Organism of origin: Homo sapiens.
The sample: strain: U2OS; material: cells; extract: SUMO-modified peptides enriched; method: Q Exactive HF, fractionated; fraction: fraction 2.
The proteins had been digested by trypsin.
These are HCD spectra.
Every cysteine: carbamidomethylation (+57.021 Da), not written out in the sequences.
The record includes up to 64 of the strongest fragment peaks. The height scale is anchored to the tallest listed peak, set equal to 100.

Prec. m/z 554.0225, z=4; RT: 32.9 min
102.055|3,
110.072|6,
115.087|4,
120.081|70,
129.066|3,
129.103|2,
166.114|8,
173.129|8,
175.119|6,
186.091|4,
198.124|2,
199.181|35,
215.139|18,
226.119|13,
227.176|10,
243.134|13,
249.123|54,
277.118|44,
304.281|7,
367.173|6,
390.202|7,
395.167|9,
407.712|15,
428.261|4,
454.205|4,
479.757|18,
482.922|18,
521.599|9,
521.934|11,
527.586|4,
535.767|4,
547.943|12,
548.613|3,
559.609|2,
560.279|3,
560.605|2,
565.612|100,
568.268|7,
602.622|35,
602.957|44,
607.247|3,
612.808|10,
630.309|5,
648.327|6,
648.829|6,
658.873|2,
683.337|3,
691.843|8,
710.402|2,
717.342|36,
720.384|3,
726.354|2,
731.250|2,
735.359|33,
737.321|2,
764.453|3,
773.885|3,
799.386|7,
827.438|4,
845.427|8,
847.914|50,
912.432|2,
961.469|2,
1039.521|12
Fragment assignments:
175.12 → y_1+
166.11 → y_2++
479.76 → y_9++
612.81 → y_11++
648.33 → y_12++
691.84 → y_13++
735.36 → y_14++
799.39 → y_15++
847.91 → y_16++
565.61 → y_16+++
912.43 → y_17++
277.12 → b_2+
390.20 → b_3+
535.77 → y_10-NH3++
249.12 → a_2+
198.12 → internal-PQ-CO
215.14 → internal-EI-CO
226.12 → internal-PQ
243.13 → internal-EI
102.06 → E immonium
110.07 → H immonium
120.08 → F immonium
648.83 → y_12++ isotope
Interpretation: FEIEPQSSAHEPGGSLSERR
Assignment confidence: very high, 99%
Formula: C93H145N29O34 | Monoisotopic mass: 2212.0509 Da | Precursor error: +4.5 ppm | Bonds covered: 11 of 19 | Protein's organism: Homo sapiens | Stretches of unproven order: F1-E2, H10-E11, P12-E18